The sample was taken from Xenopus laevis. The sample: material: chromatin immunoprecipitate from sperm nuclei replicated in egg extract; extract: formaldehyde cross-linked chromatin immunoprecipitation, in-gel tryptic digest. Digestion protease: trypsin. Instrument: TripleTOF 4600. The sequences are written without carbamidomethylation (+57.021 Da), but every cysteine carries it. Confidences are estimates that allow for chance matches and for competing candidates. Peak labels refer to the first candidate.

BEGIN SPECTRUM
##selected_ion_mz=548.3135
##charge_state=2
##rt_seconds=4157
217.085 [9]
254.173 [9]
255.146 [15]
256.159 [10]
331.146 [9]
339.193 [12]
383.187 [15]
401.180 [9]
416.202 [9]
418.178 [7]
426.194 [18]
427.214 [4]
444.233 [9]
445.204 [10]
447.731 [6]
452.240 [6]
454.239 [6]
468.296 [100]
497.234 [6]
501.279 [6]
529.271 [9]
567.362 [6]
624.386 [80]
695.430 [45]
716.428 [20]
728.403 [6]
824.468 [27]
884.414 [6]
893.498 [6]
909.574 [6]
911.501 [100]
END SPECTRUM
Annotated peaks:
ion	m/z
y4	468.296
y5	567.362
y6	624.386
y7	695.430
y8	824.468
y9	911.501
b6	529.271
y2-17	255.146
y9-18	893.498
internal SE	217.085
Putative IDs:
* ALSEAGVPVPR (99%)
Modified residues: none
Cleavages seen: 6 of 10
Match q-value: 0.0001
Measured neutral mass: 1094.612 Da
Order not fixed by the main ion series: A1-L2, P8-R11